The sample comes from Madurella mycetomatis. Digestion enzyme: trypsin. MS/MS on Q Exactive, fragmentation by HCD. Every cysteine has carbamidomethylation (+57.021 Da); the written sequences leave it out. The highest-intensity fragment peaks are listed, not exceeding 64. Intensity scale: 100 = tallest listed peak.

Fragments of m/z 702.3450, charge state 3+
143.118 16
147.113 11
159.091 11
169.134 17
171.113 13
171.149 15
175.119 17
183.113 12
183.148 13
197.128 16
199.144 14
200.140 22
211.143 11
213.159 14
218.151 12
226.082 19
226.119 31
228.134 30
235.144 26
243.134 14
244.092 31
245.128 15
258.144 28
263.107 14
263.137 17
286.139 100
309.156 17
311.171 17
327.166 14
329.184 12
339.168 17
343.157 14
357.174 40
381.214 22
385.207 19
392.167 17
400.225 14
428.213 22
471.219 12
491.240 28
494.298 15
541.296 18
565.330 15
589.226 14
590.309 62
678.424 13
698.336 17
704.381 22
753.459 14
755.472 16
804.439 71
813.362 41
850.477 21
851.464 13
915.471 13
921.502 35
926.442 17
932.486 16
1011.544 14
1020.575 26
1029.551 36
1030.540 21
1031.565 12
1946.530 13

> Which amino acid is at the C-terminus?
R = arginine.

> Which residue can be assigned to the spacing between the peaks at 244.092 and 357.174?
Measured gap 113.082 versus residue mass 113.084: a match to leucine or isoleucine (L/I).

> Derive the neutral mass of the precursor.
It is 2104.013 Da, since (m/z − 1.00728) × 3 gives that value.

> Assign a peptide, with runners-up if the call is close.
ENINIEFTDPQTIVVCGR
Assignment confidence: 90%
Alternative assignments: none

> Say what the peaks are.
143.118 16 n/a
147.113 11 n/a
159.091 11 n/a
169.134 17 n/a
171.113 13 n/a
171.149 15 n/a
175.119 17 y(1)
183.113 12 n/a
183.148 13 n/a
197.128 16 n/a
199.144 14 n/a
200.140 22 n/a
211.143 11 n/a
213.159 14 n/a
218.151 12 n/a
226.082 19 b(2)-H2O
226.119 31 n/a
228.134 30 n/a
235.144 26 n/a
243.134 14 n/a
244.092 31 b(2)
245.128 15 n/a
258.144 28 n/a
263.107 14 n/a
263.137 17 n/a
286.139 100 n/a
309.156 17 int. PQT-H2O
311.171 17 n/a
327.166 14 int. PQT
329.184 12 a(3)
339.168 17 b(3)-H2O
343.157 14 n/a
357.174 40 b(3)
381.214 22 n/a
385.207 19 n/a
392.167 17 y(3)
400.225 14 n/a
428.213 22 n/a
471.219 12 b(4)
491.240 28 y(4)
494.298 15 n/a
541.296 18 n/a
565.330 15 n/a
589.226 14 n/a
590.309 62 y(5)
678.424 13 n/a
698.336 17 n/a
704.381 22 n/a
753.459 14 n/a
755.472 16 n/a
804.439 71 y(7)
813.362 41 n/a
850.477 21 n/a
851.464 13 n/a
915.471 13 y(8)-NH3
921.502 35 n/a
926.442 17 n/a
932.486 16 y(8)
1011.544 14 y(9)-H2O
1020.575 26 n/a
1029.551 36 y(9)
1030.540 21 n/a
1031.565 12 n/a
1946.530 13 n/a
Apparently also in the isolation window: DGIVVAGDIALYAK (2+), giving 147.113 y(1); 218.151 y(2); 286.139 b(3); 381.214 y(3); 385.207 b(4); 494.298 y(4); 565.330 y(5); 921.502 y(9); 1020.575 y(10)